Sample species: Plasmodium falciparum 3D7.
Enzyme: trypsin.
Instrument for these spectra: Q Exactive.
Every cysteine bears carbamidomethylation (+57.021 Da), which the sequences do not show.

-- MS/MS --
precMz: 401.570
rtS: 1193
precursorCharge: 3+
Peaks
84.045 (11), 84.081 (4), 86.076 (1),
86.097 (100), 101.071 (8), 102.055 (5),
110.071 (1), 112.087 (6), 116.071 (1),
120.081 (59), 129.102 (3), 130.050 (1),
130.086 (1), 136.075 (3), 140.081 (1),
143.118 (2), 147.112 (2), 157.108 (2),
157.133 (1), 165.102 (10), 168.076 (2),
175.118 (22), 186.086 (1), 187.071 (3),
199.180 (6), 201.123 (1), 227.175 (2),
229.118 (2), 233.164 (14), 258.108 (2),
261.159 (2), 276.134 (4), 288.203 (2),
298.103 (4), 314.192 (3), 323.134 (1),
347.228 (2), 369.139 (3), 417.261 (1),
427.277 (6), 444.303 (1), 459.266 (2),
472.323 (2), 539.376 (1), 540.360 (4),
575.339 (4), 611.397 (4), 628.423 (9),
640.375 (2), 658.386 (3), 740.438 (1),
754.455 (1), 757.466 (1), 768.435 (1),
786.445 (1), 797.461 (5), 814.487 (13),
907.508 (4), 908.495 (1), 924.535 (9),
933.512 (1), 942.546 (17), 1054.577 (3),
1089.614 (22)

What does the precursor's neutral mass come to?
Using (m/z − 1.00728) × 3, the mass is 1201.688 Da.

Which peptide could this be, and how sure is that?
1) IFQGEALLRR (0.99)

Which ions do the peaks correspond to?
y1	175.118
y3	444.303
y5	628.423
y6	757.466
y7	814.487
y8	942.546
y9	1089.614
b2	261.159
y1-18	157.108
y2-17	314.192
y3-17	427.277
y4-18	539.376
y4-17	540.360
y5-17	611.397
y6-17	740.438
y7-17	797.461
y8-18	924.535
a2	233.164
internal QG	186.086
internal GE	187.071
internal LL-28	199.180
internal LL	227.175
internal GEA	258.108
internal FQ	276.134
imm(E-18)	84.045
imm(L/I)	86.097
imm(Q)	101.071
imm(E)	102.055
imm(R-17)	112.087
imm(F)	120.081

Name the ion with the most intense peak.
m/z 86.097 corresponds to imm(L/I), i.e. the immonium ion of leucine or isoleucine.